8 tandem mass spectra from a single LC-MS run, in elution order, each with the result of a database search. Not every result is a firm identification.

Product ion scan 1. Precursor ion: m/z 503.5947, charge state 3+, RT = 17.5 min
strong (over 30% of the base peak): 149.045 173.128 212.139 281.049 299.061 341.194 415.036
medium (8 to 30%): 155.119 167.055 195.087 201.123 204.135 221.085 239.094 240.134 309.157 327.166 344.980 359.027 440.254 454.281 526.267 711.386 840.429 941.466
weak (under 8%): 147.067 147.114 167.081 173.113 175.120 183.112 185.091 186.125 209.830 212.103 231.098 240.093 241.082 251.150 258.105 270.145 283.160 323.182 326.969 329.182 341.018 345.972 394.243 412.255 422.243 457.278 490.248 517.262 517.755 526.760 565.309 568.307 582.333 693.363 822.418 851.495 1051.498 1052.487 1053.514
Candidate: GSIS[Dehydrated]IQTEEQIHGK - toss-up; else GS[Dehydrated]ISIQTEEQIHGK - long shot
These differ only in where the modification sits.
Annotated peaks for the leading candidate:
mz,ion
341.19,y3
204.14,y2
711.39,y6
240.13,b3-H2O
941.47,y8
440.25,b5
327.17,b4
454.28,y4
309.16,b4-H2O
840.43,y7
526.27,y9-H2O 2+
693.36,y6-H2O
1052.49,y9-NH3
582.33,y5
412.26,a5
565.31,y5-NH3
147.11,y1
323.18,y3-H2O
822.42,y7-H2O
186.13,y2-H2O
568.31,b6
270.15,int. SIS[Dehydrated]
526.76,y9-NH3 2+
422.24,b5-H2O
1051.50,y9-H2O
283.16,y5-NH3 2+

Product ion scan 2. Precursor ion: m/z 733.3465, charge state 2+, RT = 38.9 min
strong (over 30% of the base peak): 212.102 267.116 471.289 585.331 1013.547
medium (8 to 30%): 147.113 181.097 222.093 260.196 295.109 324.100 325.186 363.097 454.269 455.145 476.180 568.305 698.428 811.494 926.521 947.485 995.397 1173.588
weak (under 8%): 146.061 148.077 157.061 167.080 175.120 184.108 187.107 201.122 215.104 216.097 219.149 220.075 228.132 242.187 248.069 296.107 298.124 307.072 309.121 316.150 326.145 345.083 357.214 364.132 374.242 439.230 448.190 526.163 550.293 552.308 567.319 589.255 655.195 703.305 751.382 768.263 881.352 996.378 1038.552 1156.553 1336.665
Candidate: unidentified

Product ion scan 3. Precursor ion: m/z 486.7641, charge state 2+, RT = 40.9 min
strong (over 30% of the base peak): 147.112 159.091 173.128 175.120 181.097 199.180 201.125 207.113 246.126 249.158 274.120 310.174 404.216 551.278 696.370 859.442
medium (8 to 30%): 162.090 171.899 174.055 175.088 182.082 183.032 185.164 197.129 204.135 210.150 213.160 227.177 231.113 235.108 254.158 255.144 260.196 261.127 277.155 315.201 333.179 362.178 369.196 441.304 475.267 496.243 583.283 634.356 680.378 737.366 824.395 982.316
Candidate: IYISWYK - near certain
Monoisotopic mass: 971.5117 Da
Explained intensity: 31%
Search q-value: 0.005
Annotated peaks:
mz,ion
249.16,a2
159.09,immonium W
147.11,y1
310.17,y2
696.37,y5
859.44,y6
583.28,y4
277.16,b2

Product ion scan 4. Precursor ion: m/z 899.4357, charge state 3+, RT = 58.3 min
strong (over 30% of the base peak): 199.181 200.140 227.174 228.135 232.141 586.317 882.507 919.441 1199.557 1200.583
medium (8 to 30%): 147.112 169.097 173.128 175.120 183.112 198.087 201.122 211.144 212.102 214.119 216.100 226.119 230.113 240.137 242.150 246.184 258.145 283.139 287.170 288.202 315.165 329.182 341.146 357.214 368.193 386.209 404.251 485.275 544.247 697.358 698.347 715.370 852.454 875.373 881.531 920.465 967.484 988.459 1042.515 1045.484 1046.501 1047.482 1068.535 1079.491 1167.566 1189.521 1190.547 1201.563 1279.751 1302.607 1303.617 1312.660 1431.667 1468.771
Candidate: no reliable match

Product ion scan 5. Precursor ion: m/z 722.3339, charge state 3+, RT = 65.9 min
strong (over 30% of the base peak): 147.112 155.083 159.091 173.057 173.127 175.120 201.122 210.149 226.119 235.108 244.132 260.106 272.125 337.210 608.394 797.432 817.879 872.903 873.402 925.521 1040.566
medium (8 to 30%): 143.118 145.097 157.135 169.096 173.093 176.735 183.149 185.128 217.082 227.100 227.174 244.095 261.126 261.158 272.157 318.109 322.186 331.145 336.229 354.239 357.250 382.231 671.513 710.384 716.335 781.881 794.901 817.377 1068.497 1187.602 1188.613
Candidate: DGVMQAMDEFDKSQFLFR with an M+1 precursor - near certain
Monoisotopic mass: 2162.9765 Da
Explained intensity: 44%
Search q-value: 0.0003
Annotated peaks:
mz,ion
272.13,b3
797.43,y6
175.12,y1
925.52,y7
1040.57,y8
817.88,y13 2+ 13C
173.06,b2
873.40,y14-NH3 2+ 13C
244.13,a3
872.90,y14-NH3 2+
817.38,y13 2+
1188.61,y9 13C
710.38,y5
1187.60,y9
716.34,y11 2+
322.19,y2
781.88,y12 2+
331.15,int. MQA
318.11,int. AMD

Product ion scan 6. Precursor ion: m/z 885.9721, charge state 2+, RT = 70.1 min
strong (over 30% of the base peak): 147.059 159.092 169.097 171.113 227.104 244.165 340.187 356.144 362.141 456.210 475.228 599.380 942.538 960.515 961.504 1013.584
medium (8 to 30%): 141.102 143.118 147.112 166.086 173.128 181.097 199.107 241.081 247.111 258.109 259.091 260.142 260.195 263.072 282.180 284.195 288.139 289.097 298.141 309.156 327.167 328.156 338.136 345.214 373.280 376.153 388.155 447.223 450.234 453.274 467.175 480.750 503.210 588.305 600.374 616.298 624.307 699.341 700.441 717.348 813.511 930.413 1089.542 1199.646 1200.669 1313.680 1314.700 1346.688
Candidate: VALC[Propionamide]NWAELTPELLK - likely
Annotated peaks:
mz,ion
599.38,y5
159.09,immonium W
1013.58,y9
171.11,b2
340.19,int. PEL
942.54,y8
147.11,y1
813.51,y7
1199.65,y10
373.28,y3
260.20,y2
143.12,a2
284.20,b3

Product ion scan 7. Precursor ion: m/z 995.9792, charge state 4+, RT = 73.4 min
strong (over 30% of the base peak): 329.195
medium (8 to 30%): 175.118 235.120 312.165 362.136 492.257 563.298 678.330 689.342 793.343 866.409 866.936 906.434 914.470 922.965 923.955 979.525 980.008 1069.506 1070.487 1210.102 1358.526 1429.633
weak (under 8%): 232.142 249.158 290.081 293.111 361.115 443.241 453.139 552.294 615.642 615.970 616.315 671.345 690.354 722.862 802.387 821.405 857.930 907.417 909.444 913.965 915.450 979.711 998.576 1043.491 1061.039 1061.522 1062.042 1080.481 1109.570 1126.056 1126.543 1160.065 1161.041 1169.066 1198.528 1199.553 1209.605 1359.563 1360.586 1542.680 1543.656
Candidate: HPFGHIPVLETSQC[Carbamidomethyl]QLIYESVIAC[Carbamidomethyl]EYLDDAYPGR with an M+3 precursor - near certain
Monoisotopic mass: 3976.8764 Da
Explained intensity: 63%
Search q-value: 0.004
Annotated peaks:
mz,ion
329.20,y3
922.97,b16 2+
793.34,y7
492.26,y4
563.30,y5
689.34,b6
866.41,b15 2+
906.43,y8
235.12,b2
175.12,y1
1069.51,y9
678.33,y6
1429.63,y12
1210.10,b21-NH3 2+
312.17,y3-NH3
914.47,b16-H2O 2+ 13C
1160.07,b20-H2O 2+
290.08,int. C[Carbamidomethyl]E
1198.53,y10
1542.68,y13
1199.55,y31 3+
1061.04,b18 2+
443.24,b8 2+
913.97,b16-H2O 2+
802.39,b14 2+
615.64,b16 3+
671.35,b6-H2O
1169.07,b20 2+
1209.61,b21-H2O 2+
1109.57,b10-H2O
232.14,y2
552.29,int. PFGHI
998.58,b9

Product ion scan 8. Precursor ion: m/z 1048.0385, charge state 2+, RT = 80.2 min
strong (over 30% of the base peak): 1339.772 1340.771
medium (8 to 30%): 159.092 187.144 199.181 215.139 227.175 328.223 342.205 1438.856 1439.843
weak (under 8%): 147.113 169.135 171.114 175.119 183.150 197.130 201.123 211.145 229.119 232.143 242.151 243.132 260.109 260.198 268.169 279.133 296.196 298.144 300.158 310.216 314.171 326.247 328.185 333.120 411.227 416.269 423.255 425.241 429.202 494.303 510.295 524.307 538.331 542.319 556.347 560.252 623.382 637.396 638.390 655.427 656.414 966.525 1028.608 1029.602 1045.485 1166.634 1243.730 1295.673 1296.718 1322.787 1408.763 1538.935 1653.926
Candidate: DLEM[Oxidation]QIENLKEELAYLK - toss-up
Annotated peaks:
mz,ion
147.11,y1
201.12,a2
229.12,b2
494.30,y4
260.20,y2
423.26,y3

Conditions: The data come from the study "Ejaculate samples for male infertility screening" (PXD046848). Species of origin: Homo sapiens. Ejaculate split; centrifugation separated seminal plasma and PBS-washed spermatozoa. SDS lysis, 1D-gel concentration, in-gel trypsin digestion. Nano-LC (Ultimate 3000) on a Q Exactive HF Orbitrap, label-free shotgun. Sample details: material: spermatozoa; clinical group: healthy normozoospermic fertile. Digestion: trypsin. The experiment used Q Exactive HF as its mass spectrometer.